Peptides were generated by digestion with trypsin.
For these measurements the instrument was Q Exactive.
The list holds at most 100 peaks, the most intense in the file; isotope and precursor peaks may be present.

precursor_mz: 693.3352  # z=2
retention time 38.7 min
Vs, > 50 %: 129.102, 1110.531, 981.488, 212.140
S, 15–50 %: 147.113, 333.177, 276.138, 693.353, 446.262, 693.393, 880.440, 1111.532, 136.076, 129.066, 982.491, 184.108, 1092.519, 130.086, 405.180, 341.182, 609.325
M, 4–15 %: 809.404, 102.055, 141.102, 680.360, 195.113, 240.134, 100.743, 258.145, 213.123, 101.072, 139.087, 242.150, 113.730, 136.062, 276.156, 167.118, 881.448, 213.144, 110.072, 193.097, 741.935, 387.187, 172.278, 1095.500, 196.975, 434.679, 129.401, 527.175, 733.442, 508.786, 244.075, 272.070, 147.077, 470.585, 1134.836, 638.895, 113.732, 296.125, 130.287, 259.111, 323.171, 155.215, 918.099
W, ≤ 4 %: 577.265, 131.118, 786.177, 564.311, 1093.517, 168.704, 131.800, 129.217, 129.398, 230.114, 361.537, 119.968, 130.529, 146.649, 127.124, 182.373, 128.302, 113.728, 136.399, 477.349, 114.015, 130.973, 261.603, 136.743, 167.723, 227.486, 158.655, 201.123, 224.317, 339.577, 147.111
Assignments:
102.055 imm(E)
129.102 y1-H2O
130.086 y1-NH3
136.076 imm(Y)
147.113 y1
212.140 b2-CH4SO
213.144 b2-CH4SO iso1
258.145 y2-H2O
259.111 b2-NH3
276.138 b2
276.156 y2
333.177 y3
341.182 b3-CH4SO
405.180 b3
446.262 y4
577.265 b5
609.325 y5
680.360 y6
809.404 y7
880.440 y8
881.448 y8 iso1
981.488 y9
982.491 y9 iso1
Best hit: M[+15.9949]KETAEAYLGEK
ID confidence: confident
Mods: oxidation on M1
Elemental formula: C59H96N14O22S
Calculated monoisotopic mass: 1384.6544 Da
Precursor mass error: +1.0 ppm
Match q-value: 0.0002